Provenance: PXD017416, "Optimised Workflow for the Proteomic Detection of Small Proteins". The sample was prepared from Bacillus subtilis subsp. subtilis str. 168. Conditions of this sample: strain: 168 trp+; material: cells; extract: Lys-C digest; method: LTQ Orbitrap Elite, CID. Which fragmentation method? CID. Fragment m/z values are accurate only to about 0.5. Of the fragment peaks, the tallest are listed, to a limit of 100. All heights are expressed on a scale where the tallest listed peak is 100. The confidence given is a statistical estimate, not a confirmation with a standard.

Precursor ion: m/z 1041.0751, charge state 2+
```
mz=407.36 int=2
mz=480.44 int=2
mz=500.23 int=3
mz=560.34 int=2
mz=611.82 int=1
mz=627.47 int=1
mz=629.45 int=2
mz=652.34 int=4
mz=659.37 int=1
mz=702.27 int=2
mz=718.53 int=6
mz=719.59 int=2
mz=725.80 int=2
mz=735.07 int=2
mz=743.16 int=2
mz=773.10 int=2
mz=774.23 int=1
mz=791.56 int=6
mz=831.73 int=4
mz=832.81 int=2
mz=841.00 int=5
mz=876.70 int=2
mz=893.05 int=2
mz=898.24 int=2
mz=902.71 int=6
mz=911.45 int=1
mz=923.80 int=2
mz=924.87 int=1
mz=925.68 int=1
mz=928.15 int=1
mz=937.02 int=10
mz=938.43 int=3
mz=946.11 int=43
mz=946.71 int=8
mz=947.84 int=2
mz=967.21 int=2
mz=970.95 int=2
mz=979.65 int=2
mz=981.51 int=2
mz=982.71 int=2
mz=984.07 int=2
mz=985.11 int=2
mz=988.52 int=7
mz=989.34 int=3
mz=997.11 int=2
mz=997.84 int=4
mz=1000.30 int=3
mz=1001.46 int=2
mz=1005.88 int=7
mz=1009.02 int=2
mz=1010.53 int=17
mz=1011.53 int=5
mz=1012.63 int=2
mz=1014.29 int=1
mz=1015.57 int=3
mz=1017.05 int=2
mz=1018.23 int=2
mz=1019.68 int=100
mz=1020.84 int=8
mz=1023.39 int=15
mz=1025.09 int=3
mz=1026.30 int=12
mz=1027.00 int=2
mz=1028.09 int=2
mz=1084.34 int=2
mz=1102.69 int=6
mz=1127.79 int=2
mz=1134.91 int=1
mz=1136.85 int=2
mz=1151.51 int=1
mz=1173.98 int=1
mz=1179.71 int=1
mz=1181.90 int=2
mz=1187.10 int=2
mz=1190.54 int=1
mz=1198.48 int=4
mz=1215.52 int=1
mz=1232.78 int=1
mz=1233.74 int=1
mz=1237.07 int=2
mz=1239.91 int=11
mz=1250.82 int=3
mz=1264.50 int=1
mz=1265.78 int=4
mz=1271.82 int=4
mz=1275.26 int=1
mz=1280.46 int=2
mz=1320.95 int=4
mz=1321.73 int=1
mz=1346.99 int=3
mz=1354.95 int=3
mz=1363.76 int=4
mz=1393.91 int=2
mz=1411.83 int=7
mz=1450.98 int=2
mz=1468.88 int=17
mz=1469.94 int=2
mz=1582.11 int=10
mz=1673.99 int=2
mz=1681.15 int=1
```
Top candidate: [+43.0058]-FPLVLGGDHSIAIGTLAGTAK 0.85
Modified residues: carbamylation on the N-terminus | Precursor mass error: +1.9 ppm | Intensity explained: 33% | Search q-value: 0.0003 | Taxon: Bacillus subtilis | Measured neutral mass: 2080.136 Da | Residues the ladder does not order: P2-L3, S10-I11, G14-K21
Fragment assignments: 718.53 (y8) | 719.59 (y8 isotope) | 735.07 (y16 2+) | 791.56 (y17 2+) | 831.73 (y9) | 832.81 (y9 isotope) | 841.00 (y18 2+) | 902.71 (y10) | 937.02 (y20-H2O 2+) | 946.11 (y20 2+) | 979.65 (b9) | 997.84 (y11-H2O) | 1102.69 (y12) | 1239.91 (y13) | 1250.82 (b12) | 1354.95 (y14) | 1363.76 (b13) | 1411.83 (y15) | 1468.88 (y16) | 1469.94 (y16 isotope) | 1582.11 (y17)